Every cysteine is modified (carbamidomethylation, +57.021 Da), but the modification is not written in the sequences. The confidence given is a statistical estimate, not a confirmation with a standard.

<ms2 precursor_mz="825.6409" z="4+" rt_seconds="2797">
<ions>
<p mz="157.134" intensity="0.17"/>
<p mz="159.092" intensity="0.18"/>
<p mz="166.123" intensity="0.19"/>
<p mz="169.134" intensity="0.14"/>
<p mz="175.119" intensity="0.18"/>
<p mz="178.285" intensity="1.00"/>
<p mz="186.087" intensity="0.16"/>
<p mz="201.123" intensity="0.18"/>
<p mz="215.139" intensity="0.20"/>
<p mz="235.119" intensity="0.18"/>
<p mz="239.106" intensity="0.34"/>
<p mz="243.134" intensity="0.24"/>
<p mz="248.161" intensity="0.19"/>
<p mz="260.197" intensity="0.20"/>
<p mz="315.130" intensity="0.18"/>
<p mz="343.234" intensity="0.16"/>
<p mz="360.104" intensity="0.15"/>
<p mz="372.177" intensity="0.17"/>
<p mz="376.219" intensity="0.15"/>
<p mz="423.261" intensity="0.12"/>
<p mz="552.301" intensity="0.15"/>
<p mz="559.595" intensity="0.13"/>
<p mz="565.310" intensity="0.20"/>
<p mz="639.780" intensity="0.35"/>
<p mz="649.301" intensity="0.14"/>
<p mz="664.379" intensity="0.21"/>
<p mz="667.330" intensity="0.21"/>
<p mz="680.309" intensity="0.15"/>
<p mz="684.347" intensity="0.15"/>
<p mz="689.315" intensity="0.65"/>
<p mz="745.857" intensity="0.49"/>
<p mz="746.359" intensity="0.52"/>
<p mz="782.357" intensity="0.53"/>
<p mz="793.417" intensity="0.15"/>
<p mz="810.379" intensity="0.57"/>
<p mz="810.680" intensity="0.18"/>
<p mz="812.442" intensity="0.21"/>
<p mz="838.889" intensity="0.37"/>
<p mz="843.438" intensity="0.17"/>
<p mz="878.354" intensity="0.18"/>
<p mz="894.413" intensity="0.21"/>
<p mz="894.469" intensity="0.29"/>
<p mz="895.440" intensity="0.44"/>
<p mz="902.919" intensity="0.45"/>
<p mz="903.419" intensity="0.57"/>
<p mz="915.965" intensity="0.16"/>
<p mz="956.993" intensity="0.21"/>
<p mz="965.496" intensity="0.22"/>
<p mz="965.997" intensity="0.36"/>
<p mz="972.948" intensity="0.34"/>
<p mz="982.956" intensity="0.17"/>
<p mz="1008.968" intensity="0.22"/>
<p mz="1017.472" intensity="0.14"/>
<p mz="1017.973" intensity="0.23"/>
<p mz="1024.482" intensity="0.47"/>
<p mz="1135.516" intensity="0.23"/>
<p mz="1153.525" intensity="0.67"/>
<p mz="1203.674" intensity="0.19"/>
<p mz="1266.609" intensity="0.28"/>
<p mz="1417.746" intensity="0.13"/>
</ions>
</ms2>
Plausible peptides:
1. DKHMTADAAAHEVIEGQASALEELDDEYLK, probability 98%
Modifications: none; Molecular formula: C140H219N37O53S; Matched intensity: 58%; Backbone bonds with an ion: 15 of 29; Order not shown by the fragments: D1-E12, A18-A20, L29-K30
Interpreted peaks: 186.09 int. GQ, 215.14 int. IE-CO, 243.13 int. IE, 260.20 y2, 315.13 int. EGQ, 360.10 int. DDE, 372.18 int. LEE, 423.26 y3, 552.30 y4, 559.60 b16+++, 639.78 b12++, 667.33 y5, 680.31 b13-H2O++, 689.32 b13++, 745.86 b14++, 746.36 b14++ iso1, 782.36 y6, 810.38 b15++, 838.89 b16++, 895.44 y7, 902.92 b17++, 903.42 b17++ iso1, 972.95 b19-H2O++, 1017.47 b20++, 1017.97 b20++ iso1, 1024.48 y8, 1135.52 y9-H2O, 1153.53 y9, 1266.61 y10

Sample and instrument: The sample derives from Escherichia coli. Sample details: run type: fraction series; strain: K12; material: affinity pull-down eluate from cell lysate; genotype: SPA-tagged nusG; treatment: anti-FLAG pull-down, bait NusG; extract: sulfo-SDA crosslinked tryptic peptides, peptide size exclusion fraction; fraction: SEC fraction 06. The proteins were cleaved with trypsin. These spectra were measured on Orbitrap Fusion Lumos.